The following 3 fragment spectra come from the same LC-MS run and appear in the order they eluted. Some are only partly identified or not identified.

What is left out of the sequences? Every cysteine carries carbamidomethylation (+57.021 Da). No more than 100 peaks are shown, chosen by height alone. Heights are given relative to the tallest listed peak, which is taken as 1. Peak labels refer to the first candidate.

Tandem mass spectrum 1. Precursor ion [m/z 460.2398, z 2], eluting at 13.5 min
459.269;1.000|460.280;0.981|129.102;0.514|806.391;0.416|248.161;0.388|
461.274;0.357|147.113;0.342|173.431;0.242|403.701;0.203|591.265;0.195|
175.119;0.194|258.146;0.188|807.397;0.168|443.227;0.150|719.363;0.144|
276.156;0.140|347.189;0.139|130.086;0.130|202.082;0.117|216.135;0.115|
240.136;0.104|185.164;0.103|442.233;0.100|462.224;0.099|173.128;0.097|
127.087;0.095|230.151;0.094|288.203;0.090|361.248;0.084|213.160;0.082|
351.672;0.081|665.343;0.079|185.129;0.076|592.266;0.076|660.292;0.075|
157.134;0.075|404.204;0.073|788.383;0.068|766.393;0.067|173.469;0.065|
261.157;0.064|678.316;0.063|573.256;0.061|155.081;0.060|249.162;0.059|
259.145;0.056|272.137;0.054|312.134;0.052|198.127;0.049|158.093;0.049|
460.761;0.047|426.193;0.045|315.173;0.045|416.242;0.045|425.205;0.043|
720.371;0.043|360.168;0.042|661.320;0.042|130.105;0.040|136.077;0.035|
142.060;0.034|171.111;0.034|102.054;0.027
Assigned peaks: imm(E) (102.054), y(1)-H2O (129.102), y(1)-NH3 (130.086), y(1)-H2O 13C (130.105), y(1) (147.113), a(2) (173.128), y(2)-H2O (258.146), y(2) (276.156), y(3) (347.189), y(6)-NH3^2 (351.672), y(7)^2 (403.701), y(7)^2 13C (404.204), y(4) (462.224), y(5)-H2O (573.256), y(5) (591.265), y(5) 13C (592.266), y(6) (719.363), y(6) 13C (720.371), y(7)-H2O (788.383), y(7) (806.391), y(7) 13C (807.397)
Proposed peptide: ISKEDAEK (95%)
Calculated monoisotopic mass: 918.4658 Da | Mass error: -0.8 ppm | Residues the ladder does not order: none

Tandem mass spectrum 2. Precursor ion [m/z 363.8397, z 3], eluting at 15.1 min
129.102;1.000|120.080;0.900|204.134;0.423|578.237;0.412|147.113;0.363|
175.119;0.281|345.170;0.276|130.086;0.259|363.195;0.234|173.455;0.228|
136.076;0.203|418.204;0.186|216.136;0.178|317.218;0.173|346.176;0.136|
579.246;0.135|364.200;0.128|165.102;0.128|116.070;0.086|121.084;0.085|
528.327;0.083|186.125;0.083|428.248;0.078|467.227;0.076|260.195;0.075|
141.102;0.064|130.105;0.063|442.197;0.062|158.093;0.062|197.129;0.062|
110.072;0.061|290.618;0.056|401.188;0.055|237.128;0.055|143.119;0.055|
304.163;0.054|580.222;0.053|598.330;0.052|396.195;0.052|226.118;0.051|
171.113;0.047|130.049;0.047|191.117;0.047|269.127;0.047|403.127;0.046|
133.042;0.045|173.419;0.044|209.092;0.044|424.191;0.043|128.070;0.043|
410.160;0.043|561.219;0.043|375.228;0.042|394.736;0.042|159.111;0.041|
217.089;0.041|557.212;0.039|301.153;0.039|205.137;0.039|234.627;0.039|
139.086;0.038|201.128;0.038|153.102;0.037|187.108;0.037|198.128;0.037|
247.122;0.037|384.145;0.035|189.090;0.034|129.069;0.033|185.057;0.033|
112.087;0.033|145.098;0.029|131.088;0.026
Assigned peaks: no ion series assigned
Proposed peptide: none found

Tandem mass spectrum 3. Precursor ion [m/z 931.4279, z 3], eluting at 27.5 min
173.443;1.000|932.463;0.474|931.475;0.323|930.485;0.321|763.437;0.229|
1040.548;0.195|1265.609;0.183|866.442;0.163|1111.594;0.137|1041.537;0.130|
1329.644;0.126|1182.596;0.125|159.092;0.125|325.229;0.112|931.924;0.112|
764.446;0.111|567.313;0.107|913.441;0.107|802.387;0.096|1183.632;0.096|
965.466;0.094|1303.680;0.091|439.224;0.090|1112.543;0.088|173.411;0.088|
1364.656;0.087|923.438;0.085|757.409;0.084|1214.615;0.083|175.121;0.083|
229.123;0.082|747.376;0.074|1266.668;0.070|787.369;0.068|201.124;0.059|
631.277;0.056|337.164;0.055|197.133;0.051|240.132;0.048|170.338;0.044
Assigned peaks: imm(W) (159.092), a(2) (201.124), b(2) (229.123), y(3) (439.224), y(4) (567.313), y(6) (763.437), y(6) 13C (764.446), b(6) (787.369), y(9) (1040.548), y(10) (1111.594), y(11) (1182.596), y(12) (1329.644)
Proposed peptide: IDWEDKSACCVVM[+15.9949]AAGGYPVKYEK (90%)
Calculated monoisotopic mass: 2791.2656 Da | Mass error: -1.3 ppm | Residues the ladder does not order: I1-D2, W3-K6, S7-V12, G16-Y18, P19-V20, Y22-K24

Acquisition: The sample was obtained from Fusobacterium nucleatum subsp. nucleatum ATCC 23726. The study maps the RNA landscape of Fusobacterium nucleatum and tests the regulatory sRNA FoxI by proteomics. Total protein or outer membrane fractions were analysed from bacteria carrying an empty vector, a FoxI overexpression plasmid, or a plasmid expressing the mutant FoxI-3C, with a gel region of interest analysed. Proteins alkylated, acetone precipitated and trypsin digested; peptides desalted and analysed by nano LC-MS/MS on an Orbitrap Fusion with PicoView ion source. Conditions of this sample: strain: ATCC 23726. Protease: trypsin. Instrument and fragmentation method: Orbitrap Fusion, HCD.